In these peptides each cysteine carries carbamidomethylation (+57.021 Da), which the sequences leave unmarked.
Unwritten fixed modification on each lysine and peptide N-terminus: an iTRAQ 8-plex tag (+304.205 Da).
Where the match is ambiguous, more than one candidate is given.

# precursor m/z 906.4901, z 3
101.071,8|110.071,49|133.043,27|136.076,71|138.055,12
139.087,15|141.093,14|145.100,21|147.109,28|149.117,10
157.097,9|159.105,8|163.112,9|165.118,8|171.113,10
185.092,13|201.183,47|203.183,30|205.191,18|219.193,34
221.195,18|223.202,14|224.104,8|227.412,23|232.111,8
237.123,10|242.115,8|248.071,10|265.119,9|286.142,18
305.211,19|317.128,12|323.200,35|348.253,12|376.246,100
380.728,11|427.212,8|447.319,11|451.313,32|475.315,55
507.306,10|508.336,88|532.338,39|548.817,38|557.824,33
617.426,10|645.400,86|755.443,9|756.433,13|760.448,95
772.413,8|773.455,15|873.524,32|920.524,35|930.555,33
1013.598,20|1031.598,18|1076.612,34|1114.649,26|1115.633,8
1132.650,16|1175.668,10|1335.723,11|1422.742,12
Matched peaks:
451.313  y1
508.336  y2
645.400  y3
323.200  y3(2+)
773.455  y4
920.524  y5
1076.612  y7
1175.668  y8
1335.723  y9
1422.742  y10
376.246  b1
475.315  b2
532.338  b3
760.448  b5
873.524  b6
930.555  b7
1031.598  b8
1132.650  b9
755.443  y4-18
756.433  y4-17
1013.598  b8-18
1114.649  b9-18
348.253  a1
447.319  a2
157.097  internal-VG
171.113  internal-GI
237.123  internal-TY-28
248.071  internal-SC
265.119  internal-TY
317.128  internal-CVG
101.071  immonium Q
110.071  immonium H
133.043  immonium C(cam)
136.076  immonium Y
305.211  whole tag
First choice: AVGIDLGTTYSCVGVFQHGK (99%)
Elemental formula: C107[13C]14H193N31[15N]2O35S | Monoisotopic mass: 2716.4468 Da | Precursor mass error: +0.6 ppm | Matched intensity: 69% | Cleavages seen: 17 of 19 | Precursor neutral mass: 2716.448 Da | Termini: one end was not made by the enzyme

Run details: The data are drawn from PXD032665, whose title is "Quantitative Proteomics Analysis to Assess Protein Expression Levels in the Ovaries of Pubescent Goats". Sample: Capra hircus. Conditions of this sample: strain: Anhui white goat; material: ovary; itraq mix: prepubertal and pubertal ovaries. Proteolysis: trypsin. Spectrometer: Q Exactive HF.